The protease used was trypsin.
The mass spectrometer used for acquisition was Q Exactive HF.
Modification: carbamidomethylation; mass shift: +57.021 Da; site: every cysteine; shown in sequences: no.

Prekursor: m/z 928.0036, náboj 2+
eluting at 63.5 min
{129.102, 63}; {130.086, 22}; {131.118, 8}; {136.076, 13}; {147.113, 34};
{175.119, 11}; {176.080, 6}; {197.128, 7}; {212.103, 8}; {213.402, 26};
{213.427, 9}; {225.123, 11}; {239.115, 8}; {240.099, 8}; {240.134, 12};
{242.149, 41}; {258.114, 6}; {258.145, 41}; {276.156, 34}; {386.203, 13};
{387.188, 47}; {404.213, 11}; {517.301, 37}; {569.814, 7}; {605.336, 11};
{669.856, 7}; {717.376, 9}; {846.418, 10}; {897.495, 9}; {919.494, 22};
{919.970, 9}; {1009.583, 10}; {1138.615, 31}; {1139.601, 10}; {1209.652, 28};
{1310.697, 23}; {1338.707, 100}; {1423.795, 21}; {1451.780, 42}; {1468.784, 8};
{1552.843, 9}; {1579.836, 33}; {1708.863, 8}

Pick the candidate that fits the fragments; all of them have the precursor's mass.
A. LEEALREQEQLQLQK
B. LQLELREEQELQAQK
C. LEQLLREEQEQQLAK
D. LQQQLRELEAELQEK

Candidate D: LQQQLRELEAELQEK. Per candidate, the matched b and y ions number 2 for A, 4 for B, 3 for C and 17 for D.

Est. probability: 99%
Fragment annotation: y1 = 147.113; y2 = 276.156; y3 = 404.213; y4 = 517.301; y6 = 717.376; y7 = 846.418; b2 = 242.149; b8 = 1009.583; b9 = 1138.615; b9 2+ = 569.814; b10 = 1209.652; b10 2+ = 605.336; b11 = 1338.707; b11 2+ = 669.856; b12 = 1451.780; b13 = 1579.836; b14 = 1708.863; y1-H2O = 129.102; y1-NH3 = 130.086; y2-H2O = 258.145; y3-H2O = 386.203; y3-NH3 = 387.188; y12-NH3 = 1468.784; b2-NH3 = 225.123; a11 = 1310.697; a12 = 1423.795; prec-NH3 2+ = 919.494